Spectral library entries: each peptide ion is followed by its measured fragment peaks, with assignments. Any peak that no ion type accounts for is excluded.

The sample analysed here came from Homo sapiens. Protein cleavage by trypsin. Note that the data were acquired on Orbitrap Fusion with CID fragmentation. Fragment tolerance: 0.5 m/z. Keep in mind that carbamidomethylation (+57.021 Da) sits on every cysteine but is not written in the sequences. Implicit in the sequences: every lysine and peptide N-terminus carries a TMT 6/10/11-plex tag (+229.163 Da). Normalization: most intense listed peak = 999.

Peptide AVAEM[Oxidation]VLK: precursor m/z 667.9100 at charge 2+
301.4	400	b1
372.5	183	a2
376.7	999	y1
400.6	545	b2
489.6	536	y2
490.6	123	y2 M+1
588.8	361	y3
600.8	877	b4
735.5	256	y4
864.7	176	y5
959.6	365	b7
Estimated probability: 95%

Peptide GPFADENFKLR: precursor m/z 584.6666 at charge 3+
453.8	188	y5(2+)
489.4	80	y10(3+)
518.5	999	y6(2+)
576.0	546	y7(2+)
602.3	80	b4
717.3	388	b5
718.3	99	b5 M+1
733.2	240	b9(2+) or y10(2+)
Estimated probability: 99%

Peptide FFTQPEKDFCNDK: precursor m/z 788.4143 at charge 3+
376.4	199	y1
524.4	61	b2
605.4	28	y3
625.4	61	b3
693.3	159	y7(2+)
726.8	554	b8(2+)
753.5	999	b4
806.4	241	y9(2+)
920.8	130	y11(2+)
937.1	46	b11(2+)
994.8	700	b12(2+)
Estimated probability: 99%

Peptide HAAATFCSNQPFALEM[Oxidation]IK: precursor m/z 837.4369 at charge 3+
376.3	289	y1
489.4	102	y2
595.6	85	b9(2+)
597.4	445	y8(2+)
636.3	141	y3
659.5	999	b10(2+)
707.9	117	b11(2+)
765.3	350	y4
766.3	105	y4 M+1
781.3	316	b12(2+)
816.5	973	b13(2+)
828.3	280	b6
873.2	161	b14(2+)
938.2	350	b15(2+)
949.4	188	y6
988.2	112	b7
1011.2	216	b16(2+)
1068.0	551	b17(2+)
1193.3	464	y8
1194.3	207	y8 M+1
1317.4	259	b10
1318.4	94	b10 M+1
Estimated probability: 99%

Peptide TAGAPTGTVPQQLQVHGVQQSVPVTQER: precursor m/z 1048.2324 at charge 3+
729.3	999	y6
732.8	112	y13(2+)
828.4	100	y7
886.2	202	b8
887.1	113	b8 M+1
908.5	306	b16(2+)
915.2	221	y8
937.1	300	b17(2+)
985.3	921	b9
1079.9	281	y19(2+)
1114.3	99	b20(2+)
1148.9	175	b21-H2O(2+)
1157.9	146	b21(2+)
1171.3	231	y10
1198.6	612	b22-H2O(2+)
1207.6	468	b22(2+)
1305.6	137	b24(2+)
1306.9	280	y24(2+)
1327.5	772	y12
1464.8	448	y13
1465.7	201	y13 M+1
1563.7	126	y14
Estimated probability: 99%